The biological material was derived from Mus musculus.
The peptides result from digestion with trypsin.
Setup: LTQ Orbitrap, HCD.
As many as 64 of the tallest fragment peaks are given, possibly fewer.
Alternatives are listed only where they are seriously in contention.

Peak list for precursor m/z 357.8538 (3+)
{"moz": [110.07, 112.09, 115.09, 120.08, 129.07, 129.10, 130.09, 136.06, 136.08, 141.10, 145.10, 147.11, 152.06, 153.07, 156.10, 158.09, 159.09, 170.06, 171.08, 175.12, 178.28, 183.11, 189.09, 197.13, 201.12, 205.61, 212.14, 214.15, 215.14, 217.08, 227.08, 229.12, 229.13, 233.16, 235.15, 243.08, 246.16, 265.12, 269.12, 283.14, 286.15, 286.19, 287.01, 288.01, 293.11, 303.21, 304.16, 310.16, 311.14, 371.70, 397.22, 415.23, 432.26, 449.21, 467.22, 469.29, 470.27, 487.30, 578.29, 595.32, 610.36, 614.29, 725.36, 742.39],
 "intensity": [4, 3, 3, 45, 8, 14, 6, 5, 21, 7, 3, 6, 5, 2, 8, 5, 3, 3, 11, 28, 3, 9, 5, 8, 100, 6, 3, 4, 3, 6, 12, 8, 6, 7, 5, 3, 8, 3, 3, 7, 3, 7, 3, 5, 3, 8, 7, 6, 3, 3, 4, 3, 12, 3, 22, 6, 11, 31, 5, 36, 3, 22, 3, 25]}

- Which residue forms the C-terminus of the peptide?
  Lysine, written K.

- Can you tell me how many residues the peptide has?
  8 amino acid residues.

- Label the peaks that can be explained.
  147.11	y(1) +K
303.21	y(2) +R
432.26	y(3) +E
595.32	y(4) +Y
742.39	y(5) +F
371.70	y(5)(2+)
217.08	b(2) +TD
129.10	y(1)-18
130.09	y(1)-17
286.19	y(2)-17
415.23	y(3)-17
578.29	y(4)-17
725.36	y(5)-17
189.09	a(2)
449.21	YER internal
112.09	imm. R-17
120.08	imm. F
136.08	imm. Y

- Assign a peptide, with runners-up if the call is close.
  TDLFYERK
Match confidence: high, 99%

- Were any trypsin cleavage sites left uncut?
  1 in total, after R7.